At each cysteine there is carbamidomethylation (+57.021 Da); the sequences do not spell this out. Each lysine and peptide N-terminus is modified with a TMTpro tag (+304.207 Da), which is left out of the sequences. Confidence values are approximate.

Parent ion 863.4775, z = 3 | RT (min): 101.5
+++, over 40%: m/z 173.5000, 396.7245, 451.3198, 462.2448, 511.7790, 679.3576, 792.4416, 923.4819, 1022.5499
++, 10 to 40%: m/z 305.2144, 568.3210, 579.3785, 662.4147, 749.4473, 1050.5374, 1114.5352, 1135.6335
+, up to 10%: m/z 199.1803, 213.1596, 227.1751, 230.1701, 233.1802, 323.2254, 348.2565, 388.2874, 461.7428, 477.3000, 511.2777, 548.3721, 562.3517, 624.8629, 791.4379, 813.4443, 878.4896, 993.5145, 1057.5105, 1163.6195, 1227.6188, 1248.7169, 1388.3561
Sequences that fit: {"TASDLMVLLLLGDESM(ox)QK": "almost certain"}
Molecular formula: C100[13C]14H196N22[15N]4O36S2
Precursor mass error: +0.3 ppm
Share of listed intensity explained: 58%
Cleavages seen: 13 of 17
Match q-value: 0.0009
Protein: Rap1 GTPase-GDP dissociation stimulator 1 (Rap1gds1, A0A0G2K1D2)
Taxon: Rattus norvegicus
Stretches of unproven order: T1-A2, S3-D4, D13-E14, S15-M16
Ions assigned:
mz,ion
451.32,y1
579.38,y2
813.44,y4
1057.51,y6
1114.54,y7
1227.62,y8
477.30,b2
679.36,b4
792.44,b5
923.48,b6
1022.55,b7
1135.63,b8
1248.72,b9
562.35,y2-NH3
662.41,y3-CH4SO
749.45,y4-CH4SO
878.49,y5-CH4SO
993.51,y6-CH4SO
1050.54,y7-CH4SO
1163.62,y8-CH4SO
199.18,int. LL-CO
213.16,int. VL
227.18,int. LL
305.21,whole tag

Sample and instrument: The sample comes from Rattus norvegicus. Recorded for this sample: material: whole brain. Protease used: trypsin. Instrument: Orbitrap Fusion; fragmentation: HCD.